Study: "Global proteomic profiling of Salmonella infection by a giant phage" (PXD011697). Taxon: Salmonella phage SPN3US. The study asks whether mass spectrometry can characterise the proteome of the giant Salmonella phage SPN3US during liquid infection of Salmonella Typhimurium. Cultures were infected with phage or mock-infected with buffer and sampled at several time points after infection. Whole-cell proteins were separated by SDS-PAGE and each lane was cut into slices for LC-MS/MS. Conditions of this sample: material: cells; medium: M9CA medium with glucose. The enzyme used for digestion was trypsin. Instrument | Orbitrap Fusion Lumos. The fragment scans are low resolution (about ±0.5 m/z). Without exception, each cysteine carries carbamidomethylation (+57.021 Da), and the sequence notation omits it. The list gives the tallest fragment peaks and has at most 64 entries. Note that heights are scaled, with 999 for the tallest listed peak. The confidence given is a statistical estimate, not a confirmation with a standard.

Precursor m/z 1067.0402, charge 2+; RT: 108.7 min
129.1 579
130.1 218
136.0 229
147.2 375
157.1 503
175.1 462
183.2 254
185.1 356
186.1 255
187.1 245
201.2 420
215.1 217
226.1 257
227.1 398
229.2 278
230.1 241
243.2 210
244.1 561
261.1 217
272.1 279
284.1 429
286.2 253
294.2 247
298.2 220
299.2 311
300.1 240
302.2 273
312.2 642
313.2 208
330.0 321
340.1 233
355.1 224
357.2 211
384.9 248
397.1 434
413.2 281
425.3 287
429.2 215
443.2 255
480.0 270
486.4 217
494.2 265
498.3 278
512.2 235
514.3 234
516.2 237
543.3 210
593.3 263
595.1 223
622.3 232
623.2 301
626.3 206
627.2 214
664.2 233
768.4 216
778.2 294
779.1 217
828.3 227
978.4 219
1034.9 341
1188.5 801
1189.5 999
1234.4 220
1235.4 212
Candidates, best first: unidentified
Measured neutral mass: 2132.066 Da